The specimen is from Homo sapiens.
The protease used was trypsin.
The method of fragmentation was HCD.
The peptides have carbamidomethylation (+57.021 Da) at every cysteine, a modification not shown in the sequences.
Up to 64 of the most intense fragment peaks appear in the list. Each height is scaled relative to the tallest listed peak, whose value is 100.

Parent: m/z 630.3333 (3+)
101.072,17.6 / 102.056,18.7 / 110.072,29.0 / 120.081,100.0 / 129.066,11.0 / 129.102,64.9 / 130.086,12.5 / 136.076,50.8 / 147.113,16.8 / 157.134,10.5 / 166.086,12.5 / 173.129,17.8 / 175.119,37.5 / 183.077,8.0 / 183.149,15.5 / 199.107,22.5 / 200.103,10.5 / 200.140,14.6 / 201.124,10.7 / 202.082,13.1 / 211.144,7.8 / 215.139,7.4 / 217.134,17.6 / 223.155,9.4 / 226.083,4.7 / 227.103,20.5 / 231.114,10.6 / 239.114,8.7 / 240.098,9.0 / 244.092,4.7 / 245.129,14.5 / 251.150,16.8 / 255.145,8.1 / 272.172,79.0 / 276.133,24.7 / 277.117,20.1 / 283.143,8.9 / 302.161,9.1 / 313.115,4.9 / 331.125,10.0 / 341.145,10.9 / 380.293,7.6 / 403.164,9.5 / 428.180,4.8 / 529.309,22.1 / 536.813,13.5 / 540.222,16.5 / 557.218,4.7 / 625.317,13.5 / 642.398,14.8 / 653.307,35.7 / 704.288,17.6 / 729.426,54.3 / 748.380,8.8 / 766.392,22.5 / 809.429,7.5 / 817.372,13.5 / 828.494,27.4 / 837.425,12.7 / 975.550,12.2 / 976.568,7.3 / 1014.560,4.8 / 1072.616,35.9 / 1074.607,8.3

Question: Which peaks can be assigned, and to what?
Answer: 102.056: immonium E; 120.081: immonium F; 175.119: y1; 183.149: a2; 211.144: b2; 255.145: y2-NH3; 272.172: y2; 313.115: ENS-H2O internal; 331.125: ENS internal; 341.145: PEN internal; 428.180: PENS internal; 529.309: y4; 536.813: y9²⁺; 557.218: PENSE internal; 642.398: y5; 704.288: PENSEF internal; 729.426: y6; 766.392: y13-H2O²⁺; 817.372: b7; 828.494: y7; 1072.616: y9

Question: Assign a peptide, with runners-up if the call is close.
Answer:
1. IPENSEFPFVSLKEPR (prob. 99%)

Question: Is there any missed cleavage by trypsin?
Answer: 1: after K13.